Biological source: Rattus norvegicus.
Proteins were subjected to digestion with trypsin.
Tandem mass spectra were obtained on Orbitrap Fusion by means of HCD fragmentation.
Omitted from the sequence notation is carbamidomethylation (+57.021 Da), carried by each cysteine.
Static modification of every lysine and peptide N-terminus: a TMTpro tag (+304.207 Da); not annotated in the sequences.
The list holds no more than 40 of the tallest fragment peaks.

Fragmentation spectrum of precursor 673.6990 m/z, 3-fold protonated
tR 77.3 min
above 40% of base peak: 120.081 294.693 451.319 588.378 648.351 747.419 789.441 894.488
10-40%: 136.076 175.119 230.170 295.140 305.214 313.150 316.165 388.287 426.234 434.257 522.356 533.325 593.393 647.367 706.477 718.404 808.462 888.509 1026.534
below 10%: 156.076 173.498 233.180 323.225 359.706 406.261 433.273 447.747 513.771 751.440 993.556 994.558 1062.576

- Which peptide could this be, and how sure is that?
    EVDVFVSMGYHK (prob. 0.99)

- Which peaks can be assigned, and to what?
  120.08 -> imm(F) | 136.08 -> imm(Y) | 294.69 -> y2^2+ | 305.21 -> intact tag | 406.26 -> a1 | 434.26 -> b1 | 451.32 -> y1 | 513.77 -> y6^2+ | 533.33 -> b2 | 588.38 -> y2 | 648.35 -> b3 | 747.42 -> b4 | 751.44 -> y3 | 808.46 -> y4 | 894.49 -> b5 | 993.56 -> b6 | 994.56 -> b6 iso1 | 1026.53 -> y6 | 1062.58 -> b7-H2O